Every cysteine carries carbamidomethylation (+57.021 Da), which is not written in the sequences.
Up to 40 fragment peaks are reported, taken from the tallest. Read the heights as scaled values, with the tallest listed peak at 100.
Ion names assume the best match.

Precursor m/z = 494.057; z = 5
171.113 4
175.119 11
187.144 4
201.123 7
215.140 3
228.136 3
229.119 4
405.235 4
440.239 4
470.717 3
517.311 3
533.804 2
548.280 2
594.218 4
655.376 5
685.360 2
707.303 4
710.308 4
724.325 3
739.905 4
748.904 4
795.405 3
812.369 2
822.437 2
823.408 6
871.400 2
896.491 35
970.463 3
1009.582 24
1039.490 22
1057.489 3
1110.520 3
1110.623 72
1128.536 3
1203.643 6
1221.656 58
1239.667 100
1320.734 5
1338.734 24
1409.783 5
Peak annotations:
175.119 y1
405.235 y6^2
896.491 y7
1009.582 y8
1110.623 y9
1239.667 y10
1338.734 y11
1409.783 y12
748.904 y13^2
822.437 y14^2
228.136 b2
710.308 b6
823.408 b7
970.463 b8
1057.489 b9
1128.536 b10
655.376 y5-NH3
440.239 y7-NH3^2
1221.656 y10-H2O
1320.734 y11-H2O
739.905 y13-H2O^2
1039.490 b9-H2O
1110.520 b10-H2O
795.405 a7
171.113 int(AV)
187.144 int(TL-CO)
201.123 int(LS)
215.140 int(TL)
229.119 int(VE)
Leading candidate: VQDTHELFSAVETLSHMRPLR (almost certain, 99%)
Molecular formula: C107H172N32O33S
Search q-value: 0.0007
Precursor neutral mass: 2465.249 Da
Residues the ladder does not order: V1-Q2, D3-E6, H16-L20

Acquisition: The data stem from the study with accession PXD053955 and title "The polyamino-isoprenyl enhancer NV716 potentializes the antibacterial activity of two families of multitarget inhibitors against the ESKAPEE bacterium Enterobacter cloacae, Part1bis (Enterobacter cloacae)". Origin (species): Enterobacter cloacae. Recorded for this sample: strain: ATCC 23355; material: cell lysate; extract: streptavidin enrichment of click-labelled proteins. Proteins were digested with trypsin. Instrument used: Q Exactive Plus. These are deconvoluted peaks, so an ion of higher charge, the precursor included, can appear at its 1+ m/z.